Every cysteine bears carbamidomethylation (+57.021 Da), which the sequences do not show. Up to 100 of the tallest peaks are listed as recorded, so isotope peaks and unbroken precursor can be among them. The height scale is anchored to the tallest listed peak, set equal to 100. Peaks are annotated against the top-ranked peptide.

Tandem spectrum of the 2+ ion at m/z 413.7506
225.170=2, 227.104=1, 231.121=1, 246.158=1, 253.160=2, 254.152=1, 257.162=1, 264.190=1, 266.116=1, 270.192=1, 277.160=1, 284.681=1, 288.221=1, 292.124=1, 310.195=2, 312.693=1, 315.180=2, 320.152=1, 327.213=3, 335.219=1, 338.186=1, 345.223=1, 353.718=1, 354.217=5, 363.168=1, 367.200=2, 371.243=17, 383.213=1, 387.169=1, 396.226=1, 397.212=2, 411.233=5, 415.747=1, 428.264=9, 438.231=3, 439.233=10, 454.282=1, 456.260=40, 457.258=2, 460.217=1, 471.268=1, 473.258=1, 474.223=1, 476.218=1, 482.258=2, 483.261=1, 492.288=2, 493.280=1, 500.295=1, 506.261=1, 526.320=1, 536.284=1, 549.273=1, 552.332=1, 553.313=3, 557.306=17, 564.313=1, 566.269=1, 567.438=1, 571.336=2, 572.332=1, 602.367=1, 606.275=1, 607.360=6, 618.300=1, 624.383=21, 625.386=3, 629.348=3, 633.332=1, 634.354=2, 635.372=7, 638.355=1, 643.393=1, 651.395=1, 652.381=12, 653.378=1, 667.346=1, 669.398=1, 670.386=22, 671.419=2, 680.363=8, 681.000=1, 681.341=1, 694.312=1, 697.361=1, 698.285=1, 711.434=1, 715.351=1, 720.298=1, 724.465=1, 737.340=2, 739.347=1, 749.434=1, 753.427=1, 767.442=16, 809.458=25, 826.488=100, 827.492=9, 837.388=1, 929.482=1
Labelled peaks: 257.162 (y2-NH3); 270.192 (b2); 277.160 (b5^2); 310.195 (b3-NH3); 327.213 (b3); 354.217 (y3-NH3); 371.243 (y3); 397.212 (int. IGEP); 428.264 (a4); 439.233 (b4-NH3); 456.260 (b4); 536.284 (b5-NH3); 553.313 (b5); 557.306 (y5); 624.383 (a6); 625.386 (a6 iso1); 652.381 (b6); 670.386 (y6); 826.488 (prec); 827.492 (prec iso1)
Possible sequences:
  RIGEPVR (near certain, 99%)
Molecular formula: C35H63N13O10
Calculated mass: 825.4821 Da
Mass error: +5.5 ppm
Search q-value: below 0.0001
Protein's organism: Flavobacterium johnsoniae
Order not shown by the fragments: none

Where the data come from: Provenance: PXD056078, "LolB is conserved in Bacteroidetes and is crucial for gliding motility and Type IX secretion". Species sampled: Flavobacterium johnsoniae. The digesting enzyme was trypsin. Measurements were performed with timsTOF Pro as the instrument.